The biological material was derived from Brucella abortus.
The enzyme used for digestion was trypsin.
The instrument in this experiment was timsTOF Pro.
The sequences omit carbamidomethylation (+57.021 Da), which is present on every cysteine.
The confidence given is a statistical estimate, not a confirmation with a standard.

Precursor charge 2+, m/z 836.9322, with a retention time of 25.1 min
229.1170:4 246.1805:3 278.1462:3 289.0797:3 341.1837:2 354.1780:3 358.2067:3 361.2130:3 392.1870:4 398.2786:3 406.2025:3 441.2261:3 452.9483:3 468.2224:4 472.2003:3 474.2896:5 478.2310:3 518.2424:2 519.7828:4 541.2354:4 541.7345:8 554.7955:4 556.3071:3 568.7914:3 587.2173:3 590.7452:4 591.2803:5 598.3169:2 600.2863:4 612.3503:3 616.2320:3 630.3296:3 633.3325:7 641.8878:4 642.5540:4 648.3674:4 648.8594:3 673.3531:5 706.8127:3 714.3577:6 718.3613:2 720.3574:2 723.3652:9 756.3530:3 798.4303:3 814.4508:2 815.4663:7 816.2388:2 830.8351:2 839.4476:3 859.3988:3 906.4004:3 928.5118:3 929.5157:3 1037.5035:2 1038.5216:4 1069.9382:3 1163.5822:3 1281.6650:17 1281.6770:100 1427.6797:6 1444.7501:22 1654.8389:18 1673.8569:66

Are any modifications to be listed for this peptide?
No.

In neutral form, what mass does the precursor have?
Subtract 1.00728 from the m/z and multiply the result by 2: 1671.850 Da.

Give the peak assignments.
229.1170 = b2, 246.1805 = y2, 341.1837 = int. PDK, 354.1780 = int. PQQ, 361.2130 = y3, 392.1870 = b3, 468.2224 = int. PQQN, 474.2896 = y4, 519.7828 = y9-H2O^2, 591.2803 = b10-H2O^2, 600.2863 = b10^2, 714.3577 = b12^2, 814.4508 = y7, 859.3988 = b7, 928.5118 = y8, 929.5157 = y8 M+1, 1281.6770 = y11, 1427.6797 = b12, 1444.7501 = y12

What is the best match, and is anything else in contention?
DLYPQQNPDKIDVK
Confidence in the match: near certain

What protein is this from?
enoyl-CoA hydratase (fadB, Q578S1), residues 621 to 634.

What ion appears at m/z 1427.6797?
mz=1427.6797; ion=b12; description=the first 12 residues (DLYPQQNPDKID), charge 1+

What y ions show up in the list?
y2, y3, y4, y7, y8, y11 and y12.